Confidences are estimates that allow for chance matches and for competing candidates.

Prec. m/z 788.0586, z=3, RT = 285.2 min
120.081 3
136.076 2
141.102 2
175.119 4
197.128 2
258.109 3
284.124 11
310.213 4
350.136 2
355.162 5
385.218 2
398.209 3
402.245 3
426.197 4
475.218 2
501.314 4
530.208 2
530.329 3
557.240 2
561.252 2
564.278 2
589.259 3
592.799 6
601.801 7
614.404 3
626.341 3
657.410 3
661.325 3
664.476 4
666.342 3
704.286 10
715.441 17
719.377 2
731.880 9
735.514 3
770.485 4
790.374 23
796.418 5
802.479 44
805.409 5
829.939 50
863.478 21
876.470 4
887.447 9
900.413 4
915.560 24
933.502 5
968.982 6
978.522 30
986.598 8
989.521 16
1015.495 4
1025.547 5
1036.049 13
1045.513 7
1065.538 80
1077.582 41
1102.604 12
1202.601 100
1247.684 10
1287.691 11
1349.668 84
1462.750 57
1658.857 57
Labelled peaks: {"175.119": "y1 +R", "530.329": "y4 +LLE", "863.478": "y6 +FW", "1065.538": "y8 +SD", "1202.601": "y9 +H", "601.801": "y9++", "1349.668": "y10 +F", "1462.750": "y11 +L", "731.880": "y11++", "1658.857": "y13 +PV", "829.939": "y13++", "887.447": "y14++ +D", "968.982": "y15++ +Y", "284.124": "b3 +PAD", "355.162": "b4 +A", "426.197": "b5 +A", "589.259": "b6 +Y", "704.286": "b7 +D", "900.413": "b9 +PV", "592.799": "y9-H2O++", "141.102": "a2", "197.128": "int PV", "258.109": "int ADA", "310.213": "int PVL", "350.136": "int AYD", "475.218": "int YDPV", "120.081": "F immonium", "136.076": "Y immonium"}
Call: PADAAYDPVLFHSDFWLLER
Estimated probability: 99%
Modified residues: none; Calculated mass: 2361.1430 Da; Error: +4.6 ppm; Matched intensity: 62%; Bond coverage: 12 of 19; Observed mass: 2361.154 Da; Residues whose order the peaks leave open: P1-D3, P8-V9, S13-D14, F15-W16, L17-E19

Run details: Species in the dataset: Homo sapiens and Toxoplasma gondii RH. Sample details: strain: RH AP2XII-1 mAID / AP2XI-2 mAID; material: infected human foreskin fibroblast cells; genotype: AP2XII-1 and AP2XI-2 conditional double knockdown (auxin-inducible degron); treatment: indole-3-acetic acid (AP2 depletion); time: 48 h; medium: DMEM with 10% fetal bovine serum. Protease: trypsin. The experiment used Q Exactive HF as its mass spectrometer.